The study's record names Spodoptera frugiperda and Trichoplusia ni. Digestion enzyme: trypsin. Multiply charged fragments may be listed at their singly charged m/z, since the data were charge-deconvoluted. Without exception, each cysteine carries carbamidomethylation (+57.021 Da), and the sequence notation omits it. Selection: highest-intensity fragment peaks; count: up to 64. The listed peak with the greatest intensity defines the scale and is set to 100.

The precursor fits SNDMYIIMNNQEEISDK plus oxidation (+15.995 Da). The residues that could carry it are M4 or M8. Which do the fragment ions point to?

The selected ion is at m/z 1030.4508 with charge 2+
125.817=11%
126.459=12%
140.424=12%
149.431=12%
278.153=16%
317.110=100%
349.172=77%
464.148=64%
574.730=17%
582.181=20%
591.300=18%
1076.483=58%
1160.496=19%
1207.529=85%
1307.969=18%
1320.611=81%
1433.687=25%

Modification site M4, peptide SNDM(ox)YIIMNNQEEISDK. Agreement with b4 at 464.148, y10 at 1207.529 and y11 at 1320.611 is found for M4 but not for M8.

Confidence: near certain
Identified fragments: 317.110 (b3), 349.172 (y3), 464.148 (b4), 591.300 (y5), 1076.483 (y9), 1207.529 (y10), 1320.611 (y11), 1433.687 (y12)